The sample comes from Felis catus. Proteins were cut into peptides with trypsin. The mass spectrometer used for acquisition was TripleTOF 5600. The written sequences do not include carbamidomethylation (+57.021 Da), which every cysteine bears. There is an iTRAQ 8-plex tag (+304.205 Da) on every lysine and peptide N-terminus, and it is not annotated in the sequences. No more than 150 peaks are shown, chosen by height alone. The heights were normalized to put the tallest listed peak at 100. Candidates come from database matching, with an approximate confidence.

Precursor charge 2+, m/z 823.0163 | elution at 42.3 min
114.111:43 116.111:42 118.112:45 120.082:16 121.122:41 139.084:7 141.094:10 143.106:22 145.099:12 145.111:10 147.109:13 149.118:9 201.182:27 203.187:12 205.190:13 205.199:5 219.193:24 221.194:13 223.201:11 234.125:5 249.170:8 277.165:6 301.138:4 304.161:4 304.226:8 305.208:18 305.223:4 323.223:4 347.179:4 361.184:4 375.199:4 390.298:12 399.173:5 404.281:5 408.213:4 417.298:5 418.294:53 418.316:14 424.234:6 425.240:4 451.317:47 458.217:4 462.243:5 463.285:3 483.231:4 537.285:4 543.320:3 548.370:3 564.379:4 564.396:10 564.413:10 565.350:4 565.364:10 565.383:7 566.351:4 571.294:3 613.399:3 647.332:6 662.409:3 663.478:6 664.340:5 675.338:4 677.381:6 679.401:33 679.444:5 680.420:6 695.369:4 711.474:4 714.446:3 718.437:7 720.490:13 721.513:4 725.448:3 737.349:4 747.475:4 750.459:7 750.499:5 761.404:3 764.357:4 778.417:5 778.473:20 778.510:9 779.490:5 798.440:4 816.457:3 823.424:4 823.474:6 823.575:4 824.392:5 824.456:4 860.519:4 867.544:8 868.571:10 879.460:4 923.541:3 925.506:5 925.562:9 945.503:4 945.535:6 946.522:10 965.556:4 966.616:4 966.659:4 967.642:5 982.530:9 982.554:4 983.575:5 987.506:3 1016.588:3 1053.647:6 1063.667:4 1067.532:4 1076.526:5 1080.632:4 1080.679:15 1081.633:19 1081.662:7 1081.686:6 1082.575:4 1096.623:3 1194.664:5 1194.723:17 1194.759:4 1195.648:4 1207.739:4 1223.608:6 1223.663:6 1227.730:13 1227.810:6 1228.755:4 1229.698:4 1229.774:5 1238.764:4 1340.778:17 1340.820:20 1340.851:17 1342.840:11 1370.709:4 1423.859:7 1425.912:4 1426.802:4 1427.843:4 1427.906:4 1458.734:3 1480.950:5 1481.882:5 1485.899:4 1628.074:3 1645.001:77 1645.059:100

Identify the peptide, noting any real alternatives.
IFNVFGVIK
Conf.: 0.99

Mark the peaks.
418.294 b1 | 451.317 y1 | 118.112 reporter | 114.111 reporter | 116.111 reporter | 121.122 reporter | 679.401 b3 | 778.473 b4 | 1081.633 b7 | 1194.723 b8 | 1080.679 y7 | 720.490 y4 | 1227.730 y8 | 390.298 a1 | 564.396 y2 | 565.364 b2 | 925.562 b5 | 867.544 y5 | 1081.686 y7 iso1 | 663.478 y3 | 982.554 b6 | 361.184 FNV internal | 965.556 b6-NH3 | 966.616 y6

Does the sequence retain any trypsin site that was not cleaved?
None present.

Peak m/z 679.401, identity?
The peak at m/z 679.401 is b3: the first 3 residues (IFN), charge 1+.

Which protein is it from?
Transferrin receptor protein 1 (TFRC, Q9MYZ3), residues 395 to 403 (other genes whose proteins hold it: 1).

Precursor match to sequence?
Calc. m/z 823.0185, error -2.7 ppm.